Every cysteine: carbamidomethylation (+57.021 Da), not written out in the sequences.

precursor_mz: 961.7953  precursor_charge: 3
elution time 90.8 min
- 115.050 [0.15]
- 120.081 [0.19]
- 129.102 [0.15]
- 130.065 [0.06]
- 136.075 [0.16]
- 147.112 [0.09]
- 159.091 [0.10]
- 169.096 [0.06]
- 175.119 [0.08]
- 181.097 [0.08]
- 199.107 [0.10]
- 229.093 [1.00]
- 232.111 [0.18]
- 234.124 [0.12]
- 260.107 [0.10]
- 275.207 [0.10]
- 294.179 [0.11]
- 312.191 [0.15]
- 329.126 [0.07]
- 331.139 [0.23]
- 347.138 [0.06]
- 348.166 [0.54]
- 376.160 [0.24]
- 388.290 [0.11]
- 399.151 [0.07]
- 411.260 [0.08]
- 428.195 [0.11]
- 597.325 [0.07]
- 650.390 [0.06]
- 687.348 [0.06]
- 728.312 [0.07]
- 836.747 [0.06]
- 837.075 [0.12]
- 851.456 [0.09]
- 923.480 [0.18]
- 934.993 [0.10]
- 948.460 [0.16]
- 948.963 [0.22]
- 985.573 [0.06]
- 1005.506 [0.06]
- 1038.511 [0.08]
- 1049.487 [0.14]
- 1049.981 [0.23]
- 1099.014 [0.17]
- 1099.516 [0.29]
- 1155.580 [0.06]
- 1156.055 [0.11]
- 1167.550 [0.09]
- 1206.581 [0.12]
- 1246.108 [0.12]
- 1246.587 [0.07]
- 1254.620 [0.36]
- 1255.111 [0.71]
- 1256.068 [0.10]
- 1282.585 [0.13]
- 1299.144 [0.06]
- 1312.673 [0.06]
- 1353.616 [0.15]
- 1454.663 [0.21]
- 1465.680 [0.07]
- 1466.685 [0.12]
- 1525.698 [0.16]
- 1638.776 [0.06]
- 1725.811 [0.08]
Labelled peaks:
229.09 b3
348.17 a4
1254.62 y23 2+
1099.52 y20 2+ M+1
376.16 b4
1049.98 y19 2+ M+1
1454.66 y13
120.08 immonium F
923.48 y8
1099.01 y20 2+
1525.70 y14
115.05 b2
312.19 internal PTI
1353.62 y12
129.10 y1-H2O
1049.49 y19 2+
1282.59 y11
1246.11 y23-NH3 2+
294.18 internal PTI-H2O
388.29 y3
275.21 y2
199.11 internal PT
159.09 immonium W
1167.55 y10
147.11 y1
1038.51 y9
411.26 internal PTIV
1725.81 y16
181.10 internal PT-H2O
597.33 internal PTIVGE
1638.78 y15
650.39 y5
687.35 b7
Peptide candidates:
  GGNFPTIVGEWSLATADEDGSEFDIKK [99%]
Mods: none
Mass error: +1.1 ppm
Backbone bonds with an ion: 18 of 26
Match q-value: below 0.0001
From protein: glucan 1,3-beta-glucosidase (MARPO_0075s0023, A0A2R6WM16)
Species: Marchantia polymorpha
Neutral mass: 2882.364 Da

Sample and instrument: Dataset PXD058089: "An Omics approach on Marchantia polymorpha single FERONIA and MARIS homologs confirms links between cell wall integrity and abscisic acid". Organism of origin: Marchantia polymorpha. The study compares Marchantia polymorpha knock-down mutants of the FERONIA homolog (Mpfer-1) and the MARIS homolog (Mpmri-1) with wild-type Tak-1 and Tak-2 by transcriptomics and proteomics. It asks how these cell wall integrity components regulate defense and abscisic acid responses. Conditions of this sample: run type: fraction series; material: thallus with rhizoids; pooled conditions: Tak-1, Tak-2, Mpfer-1, Mpmri-1; extract: strong cation exchange fractionation; fraction: SCX fraction 8. Proteolytic enzyme: trypsin. The spectra come from Q Exactive Plus, and fragmentation was by HCD.